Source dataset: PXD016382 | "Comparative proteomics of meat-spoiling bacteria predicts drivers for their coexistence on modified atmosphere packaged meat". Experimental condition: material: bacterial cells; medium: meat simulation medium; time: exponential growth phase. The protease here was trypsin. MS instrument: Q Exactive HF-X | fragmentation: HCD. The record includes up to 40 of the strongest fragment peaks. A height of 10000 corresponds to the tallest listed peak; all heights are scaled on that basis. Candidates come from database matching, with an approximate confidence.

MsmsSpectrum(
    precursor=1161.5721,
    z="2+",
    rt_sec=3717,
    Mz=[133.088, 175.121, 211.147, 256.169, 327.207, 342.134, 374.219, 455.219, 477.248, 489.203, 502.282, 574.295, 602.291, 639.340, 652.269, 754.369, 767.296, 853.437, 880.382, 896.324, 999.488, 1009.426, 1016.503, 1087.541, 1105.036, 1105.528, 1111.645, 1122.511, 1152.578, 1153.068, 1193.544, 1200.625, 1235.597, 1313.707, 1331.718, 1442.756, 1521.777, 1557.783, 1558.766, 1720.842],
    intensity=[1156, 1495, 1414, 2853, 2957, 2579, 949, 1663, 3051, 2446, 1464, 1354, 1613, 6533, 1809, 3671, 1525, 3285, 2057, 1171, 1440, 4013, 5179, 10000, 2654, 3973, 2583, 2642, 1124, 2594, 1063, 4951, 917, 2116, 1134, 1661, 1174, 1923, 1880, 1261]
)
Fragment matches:
- y1, 175.12
- y3, 374.22
- y4, 502.28
- y5, 639.34
- y6, 754.37
- y7, 853.44
- y8, 1016.50
- y9, 1087.54
- y10, 1200.63
- y11, 1313.71
- y12, 1442.76
- y13, 1557.78
- y14, 1720.84
- y18 2+, 1105.04
- b2, 211.15
- b4, 455.22
- b5, 602.29
- b7, 880.38
- b8, 1009.43
- b9, 1122.51
- b10, 1235.60
- a5, 574.30
- internal-PDE, 342.13
- internal-PDEF, 489.20
- internal-PDEFY, 652.27
- internal-PDEFYD, 767.30
- y18 2+ isotope, 1105.53
Interpretation: IPDEFYDELIAYVDHQQAR (99%)
PTMs: none
Theoretical neutral mass: 2321.0964 Da
Explained intensity: 76%
Cleavages seen: 16 of 18
Order not shown by the fragments: D3-E4, Q17-A18